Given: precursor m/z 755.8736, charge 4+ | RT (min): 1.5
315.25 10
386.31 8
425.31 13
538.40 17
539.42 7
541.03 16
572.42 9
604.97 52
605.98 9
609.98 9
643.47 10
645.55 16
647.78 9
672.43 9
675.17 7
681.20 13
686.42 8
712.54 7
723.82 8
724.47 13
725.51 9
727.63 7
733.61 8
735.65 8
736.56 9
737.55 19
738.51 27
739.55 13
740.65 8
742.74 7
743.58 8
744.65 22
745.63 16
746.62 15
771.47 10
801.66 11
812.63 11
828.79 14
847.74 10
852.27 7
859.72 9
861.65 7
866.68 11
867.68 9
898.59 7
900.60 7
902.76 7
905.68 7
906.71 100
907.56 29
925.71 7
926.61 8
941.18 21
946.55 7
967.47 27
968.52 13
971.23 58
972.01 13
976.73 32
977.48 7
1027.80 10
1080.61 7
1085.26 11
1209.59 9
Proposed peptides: {"[Delta:H(2)C(2)]-LGDLIGEQDIEPLLQAANSDRDDAQAAR": "fairly high, 85%"}
Modified residues: an acetaldehyde adduct on the N-terminus
Calculated mass: 3019.4847 Da
Error: -6.4 ppm
Intensity explained: 47%
Bonds covered: 10 of 27
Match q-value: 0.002
Annotated peaks:
mz,ion
609.98,y11++
645.55,y12++
801.66,y15++
906.71,y17++
604.97,y17+++
971.23,y18++
647.78,y18+++
1027.80,y19++
1085.26,y20++
723.82,y20+++
828.79,y23+++
425.31,b4
538.40,b5
724.47,b7
967.47,b9
1080.61,b10
541.03,b10++
1209.59,b11
866.68,b16++
539.42,b5 13C
968.52,b9 13C

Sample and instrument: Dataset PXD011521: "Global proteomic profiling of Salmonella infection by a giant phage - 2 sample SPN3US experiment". The digest was prepared with trypsin. These spectra were measured on LTQ Orbitrap Velos. Fragment masses are of low resolution, good to about 0.5 m/z.